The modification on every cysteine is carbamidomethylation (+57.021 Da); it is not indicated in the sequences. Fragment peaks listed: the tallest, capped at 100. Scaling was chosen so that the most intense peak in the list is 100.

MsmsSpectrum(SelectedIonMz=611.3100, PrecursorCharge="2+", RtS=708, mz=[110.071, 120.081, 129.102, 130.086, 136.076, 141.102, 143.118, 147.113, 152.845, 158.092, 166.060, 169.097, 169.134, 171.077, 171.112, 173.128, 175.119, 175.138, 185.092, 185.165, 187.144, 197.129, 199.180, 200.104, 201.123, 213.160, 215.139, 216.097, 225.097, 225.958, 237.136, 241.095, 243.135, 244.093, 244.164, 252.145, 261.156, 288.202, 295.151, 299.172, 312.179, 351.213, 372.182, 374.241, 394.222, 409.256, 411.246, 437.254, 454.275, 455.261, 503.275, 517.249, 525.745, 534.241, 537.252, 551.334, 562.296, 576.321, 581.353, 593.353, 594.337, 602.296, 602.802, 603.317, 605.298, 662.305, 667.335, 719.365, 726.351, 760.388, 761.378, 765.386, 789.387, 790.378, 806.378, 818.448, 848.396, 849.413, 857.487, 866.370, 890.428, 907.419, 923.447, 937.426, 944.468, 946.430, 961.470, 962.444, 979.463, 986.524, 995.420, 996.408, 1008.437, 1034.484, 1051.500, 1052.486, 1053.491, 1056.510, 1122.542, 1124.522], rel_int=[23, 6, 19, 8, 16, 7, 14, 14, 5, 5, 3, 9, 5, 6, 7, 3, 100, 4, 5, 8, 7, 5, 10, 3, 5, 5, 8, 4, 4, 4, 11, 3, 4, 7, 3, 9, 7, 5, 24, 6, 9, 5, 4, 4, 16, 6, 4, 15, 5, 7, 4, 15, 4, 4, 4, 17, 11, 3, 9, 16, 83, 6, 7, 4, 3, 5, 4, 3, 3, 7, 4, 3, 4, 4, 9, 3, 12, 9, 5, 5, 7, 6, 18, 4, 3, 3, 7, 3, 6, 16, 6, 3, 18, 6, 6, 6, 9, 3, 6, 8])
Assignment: VAQYEQELNK - secure, 99%
Chemical formula: C53H84N14O19; Calculated monoisotopic mass: 1220.6037 Da; Explained intensity: 20%; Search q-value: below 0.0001; Neutral mass: 1220.605 Da; Order taken from the database: E5-Q6
Assigned peaks:
  147.11 y1
  261.16 y2
  374.24 y3
  503.28 y4
  760.39 y6
  923.45 y7
  1051.50 y8
  1122.54 y9
  171.11 b2
  299.17 b3
  961.47 b8
  129.10 y1-H2O
  130.09 y1-NH3
  372.18 y6-NH3++
  1034.48 y8-NH3
  517.25 y8-H2O++
  143.12 a2
  602.30 prec-H2O++
  602.80 prec-NH3++
  136.08 Imm-Y

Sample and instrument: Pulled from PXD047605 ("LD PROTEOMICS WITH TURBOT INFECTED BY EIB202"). The sample material stems from Scophthalmus maximus. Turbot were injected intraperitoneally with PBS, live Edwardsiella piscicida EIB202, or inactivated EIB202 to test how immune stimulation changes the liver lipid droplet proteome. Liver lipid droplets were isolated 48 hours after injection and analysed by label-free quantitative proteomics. Experimental condition: material: liver lipid droplets; time: 48 hours post-injection; treatment: PBS injection (control). For digestion, trypsin was used. Instrument = Q Exactive HF; fragmentation = HCD.